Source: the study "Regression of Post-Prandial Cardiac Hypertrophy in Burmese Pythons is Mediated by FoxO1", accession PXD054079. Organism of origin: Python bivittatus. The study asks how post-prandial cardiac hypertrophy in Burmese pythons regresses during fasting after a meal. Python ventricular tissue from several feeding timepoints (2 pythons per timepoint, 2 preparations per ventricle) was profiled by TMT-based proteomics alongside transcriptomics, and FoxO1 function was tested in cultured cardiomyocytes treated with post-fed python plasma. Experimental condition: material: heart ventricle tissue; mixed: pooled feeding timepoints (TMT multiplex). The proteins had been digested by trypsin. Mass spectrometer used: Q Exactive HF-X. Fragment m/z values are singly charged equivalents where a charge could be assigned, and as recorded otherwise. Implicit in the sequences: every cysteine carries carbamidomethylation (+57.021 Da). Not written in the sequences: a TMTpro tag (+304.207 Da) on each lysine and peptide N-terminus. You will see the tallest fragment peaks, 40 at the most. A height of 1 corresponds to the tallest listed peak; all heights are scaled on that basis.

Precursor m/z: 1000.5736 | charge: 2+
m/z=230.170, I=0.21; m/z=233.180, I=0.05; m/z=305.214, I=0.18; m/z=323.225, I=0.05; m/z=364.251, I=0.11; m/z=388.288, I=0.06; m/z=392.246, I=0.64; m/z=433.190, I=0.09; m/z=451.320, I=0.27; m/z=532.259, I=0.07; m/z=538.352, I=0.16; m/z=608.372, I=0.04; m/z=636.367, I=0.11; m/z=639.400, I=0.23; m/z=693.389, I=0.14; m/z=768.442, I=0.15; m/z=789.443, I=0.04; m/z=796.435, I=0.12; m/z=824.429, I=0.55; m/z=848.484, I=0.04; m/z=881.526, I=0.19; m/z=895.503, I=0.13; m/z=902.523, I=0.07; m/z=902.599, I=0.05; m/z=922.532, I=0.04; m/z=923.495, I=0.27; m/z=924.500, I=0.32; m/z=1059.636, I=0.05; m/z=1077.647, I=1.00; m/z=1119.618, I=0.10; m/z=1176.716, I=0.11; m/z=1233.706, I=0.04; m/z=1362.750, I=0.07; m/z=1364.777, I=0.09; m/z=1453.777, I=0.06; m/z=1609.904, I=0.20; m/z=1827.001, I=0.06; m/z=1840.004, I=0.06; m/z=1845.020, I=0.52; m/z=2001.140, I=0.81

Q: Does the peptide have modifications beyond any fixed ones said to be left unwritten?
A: Modifications to report: none.

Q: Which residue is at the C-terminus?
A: Lysine, i.e. K.

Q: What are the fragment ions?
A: 451.320 (y1 +K); 538.352 (y2 +S); 639.400 (y3 +T); 768.442 (y4 +E); 881.526 (y5 +L); 1077.647 (y7 +PV); 1176.716 (y8 +V); 1364.777 (y10 +GM); 392.246 (b1 +S); 636.367 (b3 +PF); 693.389 (b4 +G); 824.429 (b5 +M); 923.495 (b6 +V); 1119.618 (b8 +PV); 1059.636 (y7-H2O); 796.435 (y12-NH3^2); 364.251 (a1); 608.372 (a3); 895.503 (a6); 433.190 (internal PFGM); 532.259 (internal PFGMV); 305.214 (intact tag)

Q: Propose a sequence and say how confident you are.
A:
- SPFGMVPVLETSK (99%)